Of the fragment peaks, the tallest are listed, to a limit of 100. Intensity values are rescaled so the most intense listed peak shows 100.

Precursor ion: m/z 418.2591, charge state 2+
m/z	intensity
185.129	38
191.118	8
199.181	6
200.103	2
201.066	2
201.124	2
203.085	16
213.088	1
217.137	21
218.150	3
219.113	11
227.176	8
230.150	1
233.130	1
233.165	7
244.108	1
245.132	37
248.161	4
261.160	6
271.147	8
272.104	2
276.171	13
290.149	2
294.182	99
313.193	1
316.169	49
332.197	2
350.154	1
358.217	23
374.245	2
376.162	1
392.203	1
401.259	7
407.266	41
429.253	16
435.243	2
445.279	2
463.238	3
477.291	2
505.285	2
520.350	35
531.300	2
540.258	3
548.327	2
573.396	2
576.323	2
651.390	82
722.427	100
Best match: LAMLIFK
Match probability: 99%
Mods: none | Monoisotopic mass: 834.5037 Da | Order taken from the database: F6-K7
What each peak is:
* 185.13 = b2
* 199.18 = int LI-28
* 203.09 = int AM
* 217.14 = int ML-28
* 227.18 = int LI
* 233.17 = int IF-28
* 245.13 = int ML
* 261.16 = int IF
* 276.17 = y2-18
* 294.18 = y2
* 316.17 = b3
* 358.22 = int MLI
* 374.25 = int LIF
* 401.26 = a4
* 407.27 = y3
* 429.25 = b4
* 505.29 = int MLIF
* 520.35 = y4
* 651.39 = y5
* 722.43 = y6

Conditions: The sample was prepared from Saccharomyces cerevisiae. Recorded for this sample: material: affinity pull-down eluate. The digest was prepared with trypsin. Mass spectrometer used: Orbitrap Fusion Lumos. Processing: isotope clusters collapsed and converted to charge 1; other peaks left as measured.